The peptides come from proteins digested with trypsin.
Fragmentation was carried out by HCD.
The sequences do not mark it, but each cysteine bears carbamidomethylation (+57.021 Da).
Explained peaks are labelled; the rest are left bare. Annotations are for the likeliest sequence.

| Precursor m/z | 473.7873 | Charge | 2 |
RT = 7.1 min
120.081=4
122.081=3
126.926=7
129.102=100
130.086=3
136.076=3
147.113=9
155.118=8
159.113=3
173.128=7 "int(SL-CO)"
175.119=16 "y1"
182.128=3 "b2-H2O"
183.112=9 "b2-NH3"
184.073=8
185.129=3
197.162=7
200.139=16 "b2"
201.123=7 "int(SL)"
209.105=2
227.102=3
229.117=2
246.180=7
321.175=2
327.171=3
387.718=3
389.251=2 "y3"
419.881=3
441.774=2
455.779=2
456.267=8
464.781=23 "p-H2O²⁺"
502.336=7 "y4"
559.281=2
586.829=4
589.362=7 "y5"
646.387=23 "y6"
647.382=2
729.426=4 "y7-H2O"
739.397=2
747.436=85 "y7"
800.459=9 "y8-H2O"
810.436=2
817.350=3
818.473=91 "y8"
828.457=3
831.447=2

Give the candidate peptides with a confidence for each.
KATGSLLTR, probability 0.99

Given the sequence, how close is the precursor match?
Theoretical m/z = 473.7876, thus error = -0.7 ppm.

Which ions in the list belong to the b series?
b2.

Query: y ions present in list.
y1, y3, y4, y5, y6, y7 and y8.

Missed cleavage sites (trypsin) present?
Missed cleavages: 1; C-terminal to K1.